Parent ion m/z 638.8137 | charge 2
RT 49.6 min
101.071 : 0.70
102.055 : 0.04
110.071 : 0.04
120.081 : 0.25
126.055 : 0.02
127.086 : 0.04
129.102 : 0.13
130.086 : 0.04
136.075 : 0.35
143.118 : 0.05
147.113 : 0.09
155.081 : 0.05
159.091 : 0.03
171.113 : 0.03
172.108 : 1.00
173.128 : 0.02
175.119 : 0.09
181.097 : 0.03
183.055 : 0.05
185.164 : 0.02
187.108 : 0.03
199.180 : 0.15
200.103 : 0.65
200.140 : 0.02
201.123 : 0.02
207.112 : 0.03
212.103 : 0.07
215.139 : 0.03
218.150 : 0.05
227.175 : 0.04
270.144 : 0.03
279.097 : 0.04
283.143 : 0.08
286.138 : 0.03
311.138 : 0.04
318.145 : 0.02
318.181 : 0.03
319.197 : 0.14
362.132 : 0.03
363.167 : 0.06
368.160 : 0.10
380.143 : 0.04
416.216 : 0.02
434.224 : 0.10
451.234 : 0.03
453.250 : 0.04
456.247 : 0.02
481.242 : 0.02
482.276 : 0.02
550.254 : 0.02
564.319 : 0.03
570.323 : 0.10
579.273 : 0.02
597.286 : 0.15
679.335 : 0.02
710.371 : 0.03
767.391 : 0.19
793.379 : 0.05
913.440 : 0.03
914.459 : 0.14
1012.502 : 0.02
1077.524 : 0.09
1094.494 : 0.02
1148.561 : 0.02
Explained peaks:
147.113  y1
218.150  y2
319.197  y3
434.224  y4
597.286  y5
710.371  y6
767.391  y7
914.459  y8
1077.524  y9
1148.561  y10
200.103  b2
363.167  b3
129.102  y1-H2O
130.086  y1-NH3
200.140  y2-H2O
201.123  y2-NH3
416.216  y4-H2O
579.273  y5-H2O
101.071  a1
172.108  a2
143.118  internal GI-CO
171.113  internal GI
279.097  internal YD
283.143  internal YF-CO
311.138  internal YF
318.181  internal FGI
362.132  internal YDT-H2O
368.160  internal YFG
380.143  internal YDT
481.242  internal YFGI
120.081  imm(F)
136.075  imm(Y)
Candidates, best first:
* [Carbamidomethyl]-AAYFGIYDTAK [fairly confident]
Modifications: carbamidomethylation on the N-terminus
Chemical formula: C60H85N13O18
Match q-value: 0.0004
Protein match: ADP/ATP translocase 2 (SLC25A5, P05141)
Species: Homo sapiens
Neutral mass: 1275.613 Da

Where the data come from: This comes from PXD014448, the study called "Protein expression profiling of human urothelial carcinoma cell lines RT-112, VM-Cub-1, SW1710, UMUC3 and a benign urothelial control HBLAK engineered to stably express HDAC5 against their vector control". In terms of species, the sample is from Homo sapiens. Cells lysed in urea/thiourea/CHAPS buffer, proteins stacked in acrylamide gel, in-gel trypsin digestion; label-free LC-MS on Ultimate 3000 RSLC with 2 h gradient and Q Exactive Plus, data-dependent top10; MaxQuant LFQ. Experimental condition: strain: VM-CUB-1; material: cultured cells; genotype: empty vector control; health: urothelial carcinoma; medium: DMEM GlutaMAX with 10% fetal calf serum. The proteins had been digested by trypsin. Peptides were fragmented with HCD.